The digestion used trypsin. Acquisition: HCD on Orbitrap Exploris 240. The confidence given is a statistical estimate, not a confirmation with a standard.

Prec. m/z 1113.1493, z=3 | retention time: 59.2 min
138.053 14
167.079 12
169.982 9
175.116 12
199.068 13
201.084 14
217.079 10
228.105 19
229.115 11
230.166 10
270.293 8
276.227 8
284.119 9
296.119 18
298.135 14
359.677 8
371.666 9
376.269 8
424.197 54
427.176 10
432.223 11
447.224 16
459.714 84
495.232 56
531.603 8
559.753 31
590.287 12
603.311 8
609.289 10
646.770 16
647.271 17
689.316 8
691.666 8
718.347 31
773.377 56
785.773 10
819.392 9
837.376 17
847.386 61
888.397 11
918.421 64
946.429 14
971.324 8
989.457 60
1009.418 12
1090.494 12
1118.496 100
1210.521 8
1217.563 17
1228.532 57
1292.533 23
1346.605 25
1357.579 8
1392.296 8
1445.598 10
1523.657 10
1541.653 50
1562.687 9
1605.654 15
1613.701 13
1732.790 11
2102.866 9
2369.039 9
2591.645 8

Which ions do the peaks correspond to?
y1 = 175.116 | y4 = 447.224 | y8 = 837.376 | y10 = 1009.418 | y13 = 1292.533 | y13(2+) = 646.770 | y16 = 1605.654 | y24(2+) = 1210.521 | b2 = 432.223 | b4 = 590.287 | b5 = 718.347 | b6 = 847.386 | b7 = 918.421 | b8 = 989.457 | b9 = 1118.496 | b10 = 1217.563 | b11 = 1346.605 | b13 = 1562.687 | b15 = 1732.790 | y8-CH4SO = 773.377 | y9-CH4SO = 888.397 | y13-CH4SO = 1228.532 | y14-CH4SO = 1357.579 | y16-CH4SO = 1541.653 | y21-H2O = 2102.866 | a6 = 819.392 | internal ES-H2O = 199.068 | internal EA = 201.084 | internal ES = 217.079 | internal EV = 229.115 | internal EPG = 284.119 | intact tag = 230.166 | y13(2+) isotope = 647.271

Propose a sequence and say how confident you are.
  [TMT6plex]-SDGTQEAAEVESEVAPSEPGEGDGSM[Oxidation]VNASR - very strong, 99%

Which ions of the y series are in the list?
y1, y4, y8, y10, y13, y16 and y24.